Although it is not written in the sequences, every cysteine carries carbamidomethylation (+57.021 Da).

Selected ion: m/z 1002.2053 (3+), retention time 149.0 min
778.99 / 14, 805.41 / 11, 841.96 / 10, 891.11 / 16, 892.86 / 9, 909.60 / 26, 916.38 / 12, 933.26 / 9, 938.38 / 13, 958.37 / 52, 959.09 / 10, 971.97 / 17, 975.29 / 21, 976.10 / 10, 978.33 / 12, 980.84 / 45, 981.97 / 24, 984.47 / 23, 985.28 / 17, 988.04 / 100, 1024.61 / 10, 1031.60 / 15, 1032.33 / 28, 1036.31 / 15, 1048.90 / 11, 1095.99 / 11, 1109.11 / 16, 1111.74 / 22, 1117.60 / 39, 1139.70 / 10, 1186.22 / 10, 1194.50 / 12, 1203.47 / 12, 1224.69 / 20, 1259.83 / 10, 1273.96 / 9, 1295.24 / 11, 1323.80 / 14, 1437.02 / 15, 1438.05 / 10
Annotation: nothing assigned
Interpretation: no reliable match
Precursor neutral mass: 3003.594 Da

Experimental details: Sampled organism(s): Bacillus subtilis subsp. subtilis str. 168. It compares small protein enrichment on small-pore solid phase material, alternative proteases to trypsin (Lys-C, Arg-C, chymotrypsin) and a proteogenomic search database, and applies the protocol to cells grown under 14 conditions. Recorded for this sample: strain: 168 trp+; material: cells; extract: Lys-C digest; method: LTQ Orbitrap Elite, CID. Peptides were generated by digestion with trypsin. Method used for fragmentation: CID. Fragments were measured at unit resolution, so match them within 0.5 m/z.